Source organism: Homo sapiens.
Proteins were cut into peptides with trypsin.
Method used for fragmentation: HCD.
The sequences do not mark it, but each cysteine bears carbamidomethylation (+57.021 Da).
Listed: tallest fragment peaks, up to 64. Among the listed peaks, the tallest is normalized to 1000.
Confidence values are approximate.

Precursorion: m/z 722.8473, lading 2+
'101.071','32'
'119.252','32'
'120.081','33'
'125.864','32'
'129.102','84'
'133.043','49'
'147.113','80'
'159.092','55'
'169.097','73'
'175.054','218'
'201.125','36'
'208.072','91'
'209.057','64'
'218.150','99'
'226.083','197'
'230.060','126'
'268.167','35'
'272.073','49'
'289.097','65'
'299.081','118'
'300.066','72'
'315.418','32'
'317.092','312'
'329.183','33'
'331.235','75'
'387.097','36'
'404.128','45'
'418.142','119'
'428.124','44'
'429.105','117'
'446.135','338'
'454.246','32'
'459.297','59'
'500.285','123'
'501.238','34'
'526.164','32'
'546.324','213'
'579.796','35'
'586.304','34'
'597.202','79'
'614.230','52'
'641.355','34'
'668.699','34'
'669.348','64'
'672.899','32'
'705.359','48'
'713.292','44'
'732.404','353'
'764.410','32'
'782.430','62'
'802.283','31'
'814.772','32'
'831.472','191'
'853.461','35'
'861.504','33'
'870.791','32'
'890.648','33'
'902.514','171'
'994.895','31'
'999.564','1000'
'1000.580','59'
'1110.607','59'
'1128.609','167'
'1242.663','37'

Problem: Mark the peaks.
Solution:
147.113  y1
218.150  y2
331.235  y3
459.297  y4
546.324  y5
732.404  y6
831.472  y7
902.514  y8
999.564  y9
500.285  y9^2
1128.609  y10
1242.663  y11
317.092  b2
446.135  b3
614.230  b5
713.292  b6
129.102  y1-H2O
201.125  y2-NH3
1110.607  y10-H2O
299.081  b2-H2O
300.066  b2-NH3
428.124  b3-H2O
429.105  b3-NH3
526.164  b4-NH3
597.202  b5-NH3
175.054  a1
289.097  a2
418.142  a3
169.097  PA internal
268.167  PAV internal
329.183  SQL internal
454.246  PAVW internal
101.071  immonium Q
133.043  immonium C(cam)
159.092  immonium W

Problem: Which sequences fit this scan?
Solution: [Acetyl]-CNEPAVWSQLAK, probability 99%

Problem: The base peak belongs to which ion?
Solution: It is y9 at m/z 999.564: the last 9 residues (PAVWSQLAK), charge 1+.

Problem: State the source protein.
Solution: Clathrin heavy chain 1 (CLTC, Q00610), residues 1102 to 1113.

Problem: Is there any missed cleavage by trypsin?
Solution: Zero.

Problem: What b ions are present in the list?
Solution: b2, b3, b5 and b6.